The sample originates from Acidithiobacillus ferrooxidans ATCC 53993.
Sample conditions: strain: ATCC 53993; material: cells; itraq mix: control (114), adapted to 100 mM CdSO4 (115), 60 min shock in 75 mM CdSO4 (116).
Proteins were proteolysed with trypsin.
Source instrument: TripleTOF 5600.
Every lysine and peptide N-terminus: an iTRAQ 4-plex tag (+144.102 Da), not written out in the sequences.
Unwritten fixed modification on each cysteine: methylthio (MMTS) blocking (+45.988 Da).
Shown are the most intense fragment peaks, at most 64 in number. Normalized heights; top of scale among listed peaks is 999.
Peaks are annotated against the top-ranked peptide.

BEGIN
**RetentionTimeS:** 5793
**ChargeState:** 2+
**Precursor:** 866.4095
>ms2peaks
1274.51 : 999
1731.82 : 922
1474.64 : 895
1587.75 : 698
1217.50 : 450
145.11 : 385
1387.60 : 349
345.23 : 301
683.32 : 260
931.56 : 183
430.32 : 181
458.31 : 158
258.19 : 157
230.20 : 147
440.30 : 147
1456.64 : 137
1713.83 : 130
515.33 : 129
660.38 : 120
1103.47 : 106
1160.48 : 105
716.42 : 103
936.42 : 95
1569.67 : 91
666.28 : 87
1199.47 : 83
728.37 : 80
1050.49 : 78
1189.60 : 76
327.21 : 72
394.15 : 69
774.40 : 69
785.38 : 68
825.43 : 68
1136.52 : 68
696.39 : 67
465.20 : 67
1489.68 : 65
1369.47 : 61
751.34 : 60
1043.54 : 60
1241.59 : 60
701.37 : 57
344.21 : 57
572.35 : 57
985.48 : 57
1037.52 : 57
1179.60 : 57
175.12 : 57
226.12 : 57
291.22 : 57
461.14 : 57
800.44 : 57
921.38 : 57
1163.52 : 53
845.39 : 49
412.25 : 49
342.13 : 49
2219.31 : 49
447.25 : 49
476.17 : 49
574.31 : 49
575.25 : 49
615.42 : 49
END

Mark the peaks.
1274.51 is y14; 1474.64 is y16; 1217.50 is y13; 145.11 is tag ion; 1387.60 is y15; 345.23 is b2; 683.32 is y7; 430.32 is a3; 458.31 is b3; 258.19 is b1; 230.20 is a1; 440.30 is b3-18; 1456.64 is y16-18; 515.33 is b4; 1103.47 is y11; 1160.48 is y12; 666.28 is y7-17; 1199.47 is y13-18; 465.20 is y4-17; 572.35 is b5; 175.12 is y1

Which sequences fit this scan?
ISIGGGSCAISGGYGSR - almost certain

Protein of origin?
Keratin, type II cytoskeletal 6A (KRT6A, P02538, Homo sapiens), residues 70 to 86; number of other genes with the same peptide: 1.

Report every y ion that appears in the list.
y1, y7, y11, y12, y13, y14, y15 and y16.